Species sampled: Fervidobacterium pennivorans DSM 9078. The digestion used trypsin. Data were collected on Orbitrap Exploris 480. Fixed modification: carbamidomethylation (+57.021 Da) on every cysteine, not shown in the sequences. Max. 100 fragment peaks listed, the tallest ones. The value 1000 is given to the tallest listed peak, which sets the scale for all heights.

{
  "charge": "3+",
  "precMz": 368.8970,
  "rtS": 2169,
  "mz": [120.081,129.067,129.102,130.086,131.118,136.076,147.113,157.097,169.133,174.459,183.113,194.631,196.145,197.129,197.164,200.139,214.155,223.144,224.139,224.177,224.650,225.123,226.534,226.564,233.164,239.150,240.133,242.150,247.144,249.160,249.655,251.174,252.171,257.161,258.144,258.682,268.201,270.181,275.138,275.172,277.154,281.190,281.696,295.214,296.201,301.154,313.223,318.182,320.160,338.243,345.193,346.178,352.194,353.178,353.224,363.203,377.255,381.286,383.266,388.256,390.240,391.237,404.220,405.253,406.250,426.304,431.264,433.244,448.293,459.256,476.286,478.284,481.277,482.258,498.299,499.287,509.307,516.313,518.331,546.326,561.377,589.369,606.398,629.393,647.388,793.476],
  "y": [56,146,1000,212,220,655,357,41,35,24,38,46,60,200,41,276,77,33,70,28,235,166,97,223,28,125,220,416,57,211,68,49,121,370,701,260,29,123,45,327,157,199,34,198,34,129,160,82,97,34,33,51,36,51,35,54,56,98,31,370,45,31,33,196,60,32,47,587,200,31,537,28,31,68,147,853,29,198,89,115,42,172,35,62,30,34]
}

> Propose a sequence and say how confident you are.
AKLYLQIQK - firm, 99%

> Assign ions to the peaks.
y1-H2O	129.10
y4-NH3	499.29
y2-NH3	258.14
immonium Y	136.08
b4	476.29
y2-H2O	257.16
y3	388.26
y1	147.11
y2	275.17
b2	200.14
y1-NH3	130.09
a4	448.29
y4	516.31
b3-H2O	295.21
b5	589.37
b3	313.22
y4-H2O	498.30
int. KLYL	518.33
y5	629.39
y3++	194.63
int. LYL	390.24
a5	561.38
b2-NH3	183.11
b4-NH3	459.26